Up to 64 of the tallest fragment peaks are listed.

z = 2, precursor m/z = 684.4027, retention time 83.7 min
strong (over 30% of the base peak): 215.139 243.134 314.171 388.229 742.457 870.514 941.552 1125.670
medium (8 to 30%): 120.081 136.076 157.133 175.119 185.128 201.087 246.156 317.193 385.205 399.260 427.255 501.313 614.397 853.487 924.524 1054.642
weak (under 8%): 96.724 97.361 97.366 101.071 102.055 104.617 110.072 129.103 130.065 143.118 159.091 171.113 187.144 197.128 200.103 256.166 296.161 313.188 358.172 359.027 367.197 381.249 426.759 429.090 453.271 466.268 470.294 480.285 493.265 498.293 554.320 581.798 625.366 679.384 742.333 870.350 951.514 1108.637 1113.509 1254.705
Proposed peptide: LEALAQQLLAAAR
Confidence: 99%
Matched intensity: 85%; Cleavages seen: 12 of 12; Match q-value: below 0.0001; Measured neutral mass: 1366.791 Da; Order not shown by the fragments: none
Ions assigned: {"Q immonium": 101.071, "E immonium": 102.055, "internal AL-CO": 157.133, "y1": 175.119, "internal AL": 185.128, "internal AQ": 200.103, "internal EA": 201.087, "a2": 215.139, "b2": 243.134, "y2": 246.156, "internal ALA": 256.166, "b3-H2O": 296.161, "internal LAQ": 313.188, "b3": 314.171, "y3": 317.193, "internal EALA": 385.205, "y4": 388.229, "a4": 399.260, "b4": 427.255, "a5": 470.294, "b5-H2O": 480.285, "b5": 498.293, "y5": 501.313, "y6": 614.397, "y7": 742.457, "y8-NH3": 853.487, "y8": 870.514, "y9-NH3": 924.524, "y9": 941.552, "y10": 1054.642, "y11-NH3": 1108.637, "y11": 1125.670, "y12": 1254.705}

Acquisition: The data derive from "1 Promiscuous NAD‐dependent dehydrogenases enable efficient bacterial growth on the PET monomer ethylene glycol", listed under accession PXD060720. Derived from Paracoccus denitrificans SD1. The sample: material: cells. The peptides come from proteins digested with trypsin. Setup: Orbitrap Exploris 480, HCD.